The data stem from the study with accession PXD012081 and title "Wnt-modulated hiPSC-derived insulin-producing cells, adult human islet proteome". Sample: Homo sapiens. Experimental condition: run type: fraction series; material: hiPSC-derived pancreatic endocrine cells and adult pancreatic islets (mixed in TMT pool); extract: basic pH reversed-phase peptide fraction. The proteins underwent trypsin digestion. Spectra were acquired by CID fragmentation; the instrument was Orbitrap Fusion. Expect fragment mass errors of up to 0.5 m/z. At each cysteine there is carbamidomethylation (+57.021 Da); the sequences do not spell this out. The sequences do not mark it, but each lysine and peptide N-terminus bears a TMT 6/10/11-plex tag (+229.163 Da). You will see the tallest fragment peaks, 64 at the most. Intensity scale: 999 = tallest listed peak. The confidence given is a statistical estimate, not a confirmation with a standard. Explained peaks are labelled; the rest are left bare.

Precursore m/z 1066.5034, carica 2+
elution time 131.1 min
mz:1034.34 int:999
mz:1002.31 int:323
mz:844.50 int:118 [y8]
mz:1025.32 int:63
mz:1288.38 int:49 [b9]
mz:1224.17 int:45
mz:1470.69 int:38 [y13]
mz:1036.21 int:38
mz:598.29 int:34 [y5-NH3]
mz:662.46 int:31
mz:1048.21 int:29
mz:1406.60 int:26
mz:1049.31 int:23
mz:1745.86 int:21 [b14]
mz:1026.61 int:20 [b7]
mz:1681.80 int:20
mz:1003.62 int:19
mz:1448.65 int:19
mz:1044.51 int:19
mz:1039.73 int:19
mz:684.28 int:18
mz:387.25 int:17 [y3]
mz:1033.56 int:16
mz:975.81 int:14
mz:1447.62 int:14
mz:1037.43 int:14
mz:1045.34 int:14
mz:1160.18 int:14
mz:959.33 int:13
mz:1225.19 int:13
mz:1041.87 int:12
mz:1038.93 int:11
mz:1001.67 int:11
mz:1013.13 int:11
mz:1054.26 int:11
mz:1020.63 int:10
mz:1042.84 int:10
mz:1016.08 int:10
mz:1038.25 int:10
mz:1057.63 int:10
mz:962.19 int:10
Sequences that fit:
  GM(ox)LDM(ox)CGFDTGALDVIR | 0.90
Matched intensity: 13%
Bond coverage: 4 of 16
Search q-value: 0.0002
Source protein: RNA-binding protein RO60 (RO60, P10155)
Species: Homo sapiens
Measured neutral mass: 2130.992 Da
Order not shown by the fragments: G1-D4, M5-G7, F8-D9, T10-D14, V15-R17